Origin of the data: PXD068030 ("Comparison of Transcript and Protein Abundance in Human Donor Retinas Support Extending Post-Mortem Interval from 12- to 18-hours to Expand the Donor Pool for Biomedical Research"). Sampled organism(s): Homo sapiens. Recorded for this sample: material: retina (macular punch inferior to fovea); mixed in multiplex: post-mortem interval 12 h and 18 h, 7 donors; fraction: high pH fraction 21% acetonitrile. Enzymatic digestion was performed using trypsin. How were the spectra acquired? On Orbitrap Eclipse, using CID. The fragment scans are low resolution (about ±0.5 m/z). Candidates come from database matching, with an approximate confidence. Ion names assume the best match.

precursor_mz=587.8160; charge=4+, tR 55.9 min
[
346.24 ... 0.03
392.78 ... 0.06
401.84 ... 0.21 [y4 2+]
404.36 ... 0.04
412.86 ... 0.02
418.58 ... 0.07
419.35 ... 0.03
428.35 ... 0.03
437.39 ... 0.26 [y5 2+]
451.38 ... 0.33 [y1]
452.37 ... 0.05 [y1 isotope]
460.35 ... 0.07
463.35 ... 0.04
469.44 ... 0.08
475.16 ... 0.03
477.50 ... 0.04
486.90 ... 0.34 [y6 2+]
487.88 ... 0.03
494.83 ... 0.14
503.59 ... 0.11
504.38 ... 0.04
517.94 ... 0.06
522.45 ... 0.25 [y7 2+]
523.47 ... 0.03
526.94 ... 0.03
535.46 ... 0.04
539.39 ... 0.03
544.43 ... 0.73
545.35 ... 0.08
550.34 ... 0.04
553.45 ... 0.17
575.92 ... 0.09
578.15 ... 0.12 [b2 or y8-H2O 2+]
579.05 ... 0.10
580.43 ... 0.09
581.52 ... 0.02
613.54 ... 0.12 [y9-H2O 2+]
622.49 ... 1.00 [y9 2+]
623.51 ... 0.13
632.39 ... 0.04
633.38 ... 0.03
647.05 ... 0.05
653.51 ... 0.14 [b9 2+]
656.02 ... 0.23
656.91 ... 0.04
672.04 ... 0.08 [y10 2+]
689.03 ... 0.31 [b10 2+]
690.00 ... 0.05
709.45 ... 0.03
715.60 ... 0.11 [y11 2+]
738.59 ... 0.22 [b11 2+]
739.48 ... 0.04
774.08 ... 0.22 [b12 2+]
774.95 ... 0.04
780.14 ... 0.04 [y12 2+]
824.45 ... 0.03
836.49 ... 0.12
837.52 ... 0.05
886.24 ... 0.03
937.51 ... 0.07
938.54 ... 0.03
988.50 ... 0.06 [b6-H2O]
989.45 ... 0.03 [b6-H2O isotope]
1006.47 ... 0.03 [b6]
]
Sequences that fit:
* (tmtpro)-IC(cam)PDESVAEAVAN(deam)HVK(tmtpro) (confidence 95%)
PTMs: a TMTpro tag on the N-terminus, carbamidomethylation on C2, deamidation on N13 and a TMTpro tag on K16
Calculated mass: 2347.2339 Da
Mass error: +0.4 ppm
Explained intensity: 54%
Bonds covered: 9 of 15
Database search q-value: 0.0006
Protein match: Interphotoreceptor matrix proteoglycan 2 (IMPG2, Q9BZV3)